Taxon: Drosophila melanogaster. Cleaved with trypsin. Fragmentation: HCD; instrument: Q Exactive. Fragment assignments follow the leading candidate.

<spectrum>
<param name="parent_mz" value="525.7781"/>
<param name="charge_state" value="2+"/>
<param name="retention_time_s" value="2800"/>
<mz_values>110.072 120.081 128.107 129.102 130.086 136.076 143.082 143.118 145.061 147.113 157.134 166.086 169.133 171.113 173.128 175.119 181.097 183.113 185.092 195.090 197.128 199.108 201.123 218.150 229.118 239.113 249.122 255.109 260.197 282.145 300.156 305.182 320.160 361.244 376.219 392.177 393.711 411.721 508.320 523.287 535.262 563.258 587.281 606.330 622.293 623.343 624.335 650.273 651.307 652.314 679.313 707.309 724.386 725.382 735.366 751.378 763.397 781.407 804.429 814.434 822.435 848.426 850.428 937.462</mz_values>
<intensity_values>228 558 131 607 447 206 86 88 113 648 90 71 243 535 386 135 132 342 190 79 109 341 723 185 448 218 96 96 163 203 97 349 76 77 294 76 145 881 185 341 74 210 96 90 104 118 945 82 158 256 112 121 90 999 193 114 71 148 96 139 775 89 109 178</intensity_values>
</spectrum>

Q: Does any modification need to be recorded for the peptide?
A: No, none.

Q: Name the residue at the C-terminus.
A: Lysine (K).

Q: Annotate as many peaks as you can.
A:
y1 +K 147.113
y2 +A 218.150
y3 +S 305.182
y4 +A 376.219
y5 +F 523.287
y6 +T 624.335
y7 +T 725.382
y8 +P 822.435
y8^2+ 411.721
y9 +D 937.462
b2 +ID 229.118
y1-18 129.102
y1-17 130.086
y6-18 606.330
y8-18 804.429
a2 201.123
int(PT-28) 171.113
int(PT-18) 181.097
int(PT) 199.108
int(TF) 249.122
int(PTT-18) 282.145
int(PTT) 300.156
int(TFA) 320.160
immonium F 120.081

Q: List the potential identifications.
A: IDPTTFASAK, 0.99

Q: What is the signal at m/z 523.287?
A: For m/z 523.287, the assignment is y5: the last 5 residues (FASAK), charge 1+.

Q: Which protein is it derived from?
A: Uncharacterized protein, isoform C (Dmel\CG30122, E1JGL8), residues 313 to 322 (shared; other genes: 3).

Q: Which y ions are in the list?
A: y1, y2, y3, y4, y5, y6, y7, y8 and y9.

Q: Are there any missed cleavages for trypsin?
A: Missed sites: 0.